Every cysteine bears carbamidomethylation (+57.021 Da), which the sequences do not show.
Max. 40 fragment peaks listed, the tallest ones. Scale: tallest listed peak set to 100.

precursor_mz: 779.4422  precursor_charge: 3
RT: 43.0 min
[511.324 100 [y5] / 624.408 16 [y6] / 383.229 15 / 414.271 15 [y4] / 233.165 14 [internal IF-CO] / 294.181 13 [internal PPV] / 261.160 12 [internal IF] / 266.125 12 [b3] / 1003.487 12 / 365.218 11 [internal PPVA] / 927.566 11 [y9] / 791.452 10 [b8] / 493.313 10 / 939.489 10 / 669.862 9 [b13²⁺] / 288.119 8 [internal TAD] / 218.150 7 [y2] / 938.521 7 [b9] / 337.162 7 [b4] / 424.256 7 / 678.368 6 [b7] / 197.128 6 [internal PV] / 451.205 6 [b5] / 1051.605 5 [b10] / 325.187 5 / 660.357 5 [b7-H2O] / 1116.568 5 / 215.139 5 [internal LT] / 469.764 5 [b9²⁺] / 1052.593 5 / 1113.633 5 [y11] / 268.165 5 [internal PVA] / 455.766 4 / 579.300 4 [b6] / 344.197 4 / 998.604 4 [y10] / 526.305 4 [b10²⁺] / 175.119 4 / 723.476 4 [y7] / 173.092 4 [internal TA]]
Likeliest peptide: AGHANKVIFLTADAFGVLPPVAK, 0.99
Error: -0.2 ppm | Share of listed intensity explained: 80% | Bonds covered: 16 of 22 | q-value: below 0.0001 | From protein: Phosphoenolpyruvate carboxykinase (ATP) (pckA, B6EGP7) | Observed mass: 2335.305 Da

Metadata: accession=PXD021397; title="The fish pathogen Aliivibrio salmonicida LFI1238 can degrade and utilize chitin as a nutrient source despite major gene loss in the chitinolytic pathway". The sample was obtained from Aliivibrio salmonicida LFI1238. The study tests whether the fish pathogen Aliivibrio salmonicida LFI1238 can degrade and use chitin despite gene decay in its chitinolytic pathway. Proteomics was done on cultures grown on beta-chitin as the sole carbon source, split into supernatant, cell pellet and substrate-bound fractions, to detect the chitinase and lytic polysaccharide monooxygenases. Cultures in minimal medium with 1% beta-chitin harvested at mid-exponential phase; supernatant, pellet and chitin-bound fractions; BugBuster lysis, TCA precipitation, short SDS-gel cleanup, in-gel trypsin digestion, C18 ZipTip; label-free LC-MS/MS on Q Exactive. Sample details: strain: LFI1238; medium: minimal medium with 1% beta-chitin as sole carbon source; time: mid-exponential phase. The proteins were cleaved with trypsin. Peptides were fragmented with HCD and the spectra were recorded on Q Exactive.